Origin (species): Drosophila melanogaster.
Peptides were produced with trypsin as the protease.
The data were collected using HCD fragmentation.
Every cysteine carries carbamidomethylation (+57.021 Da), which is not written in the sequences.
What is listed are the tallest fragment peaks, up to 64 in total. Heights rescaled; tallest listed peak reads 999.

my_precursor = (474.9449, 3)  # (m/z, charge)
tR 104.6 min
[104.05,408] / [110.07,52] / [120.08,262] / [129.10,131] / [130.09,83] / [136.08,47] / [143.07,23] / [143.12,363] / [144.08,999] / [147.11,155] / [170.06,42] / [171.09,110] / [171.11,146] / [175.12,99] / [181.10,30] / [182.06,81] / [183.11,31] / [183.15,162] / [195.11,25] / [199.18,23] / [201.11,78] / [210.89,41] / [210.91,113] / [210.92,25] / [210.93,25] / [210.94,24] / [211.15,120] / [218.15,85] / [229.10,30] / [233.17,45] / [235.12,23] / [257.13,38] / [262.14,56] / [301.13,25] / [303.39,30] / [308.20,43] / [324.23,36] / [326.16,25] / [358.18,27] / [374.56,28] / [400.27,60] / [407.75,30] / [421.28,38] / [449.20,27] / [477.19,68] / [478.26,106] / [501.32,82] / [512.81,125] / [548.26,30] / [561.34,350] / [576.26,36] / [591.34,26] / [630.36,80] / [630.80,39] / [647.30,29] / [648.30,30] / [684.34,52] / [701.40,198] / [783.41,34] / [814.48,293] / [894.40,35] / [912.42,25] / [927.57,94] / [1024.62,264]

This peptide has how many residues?
Peptide length = 13 residues.

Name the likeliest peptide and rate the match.
GIMPPILAETPKR
Probability: 99%

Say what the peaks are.
| m/z | ion |
|---|---|
| 104.05 | imm(M) |
| 143.12 | a2+ |
| 171.11 | b2+ |
| 175.12 | y1+ |
| 183.15 | int(PI-CO) |
| 195.11 | int(PP) |
| 201.11 | int(MP-CO) |
| 211.15 | int(PI) |
| 229.10 | int(MP) |
| 308.20 | int(PPI) |
| 324.23 | int(PIL) |
| 326.16 | int(MPP) |
| 374.56 | y10+++ |
| 400.27 | y3+ |
| 407.75 | y7++ |
| 421.28 | int(PPIL) |
| 501.32 | y4+ |
| 512.81 | y9++ |
| 561.34 | y10++ |
| 630.36 | y5+ |
| 701.40 | y6+ |
| 814.48 | y7+ |
| 927.57 | y8+ |
| 1024.62 | y9+ |